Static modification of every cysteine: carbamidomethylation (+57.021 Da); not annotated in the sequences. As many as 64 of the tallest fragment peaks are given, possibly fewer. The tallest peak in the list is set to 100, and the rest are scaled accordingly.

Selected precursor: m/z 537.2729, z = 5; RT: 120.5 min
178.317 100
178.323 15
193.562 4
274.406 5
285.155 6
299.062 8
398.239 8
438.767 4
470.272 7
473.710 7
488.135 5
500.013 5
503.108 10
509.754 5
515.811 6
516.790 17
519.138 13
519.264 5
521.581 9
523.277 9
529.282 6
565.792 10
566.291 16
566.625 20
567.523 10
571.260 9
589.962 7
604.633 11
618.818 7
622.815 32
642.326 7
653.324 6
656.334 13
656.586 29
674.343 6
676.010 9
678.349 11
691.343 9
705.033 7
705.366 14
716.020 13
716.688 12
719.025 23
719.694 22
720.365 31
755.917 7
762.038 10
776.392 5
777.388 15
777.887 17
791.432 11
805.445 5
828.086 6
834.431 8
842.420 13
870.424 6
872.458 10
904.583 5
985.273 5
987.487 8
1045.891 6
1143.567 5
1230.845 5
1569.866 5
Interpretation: DPFGHLWFLATHKEDLTEEQIR (confidence 99%)
Modified residues: none | Molecular formula: C123H180N32O36 | Calculated mass: 2681.3238 Da | Precursor error: +1.6 ppm | Share of listed intensity explained: 43% | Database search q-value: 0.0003 | Measured neutral mass: 2681.328 Da
Interpreted peaks:
* 674.343 = y_5
* 529.282 = z_4
* 872.458 = z_7
* 987.487 = z_8
* 622.815 = z_10++
* 691.343 = z_11++
* 777.388 = z_13++
* 705.033 = z_17+++
* 571.260 = c_5
* 870.424 = c_7
* 565.792 = c_9++
* 720.365 = c_12++
* 523.277 = c_13+++
* 566.291 = c_14+++
* 604.633 = c_15+++
* 642.326 = c_16+++
* 676.010 = c_17+++
* 719.025 = c_18+++
* 762.038 = c_19+++
* 842.420 = c_21+++
* 656.334 = y_5-H2O
* 776.392 = y_13-H2O++
* 566.625 = c_14+++ M+1
* 705.366 = z_17+++ M+1
* 777.887 = z_13++ M+1

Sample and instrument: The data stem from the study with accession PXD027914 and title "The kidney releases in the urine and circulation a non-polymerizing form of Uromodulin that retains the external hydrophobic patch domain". Sample details: organism: Homo sapiens; method: Orbitrap Fusion Lumos, trypsin digest, EThcD. Proteolysis: trypsin. The fragments were produced by EThcD.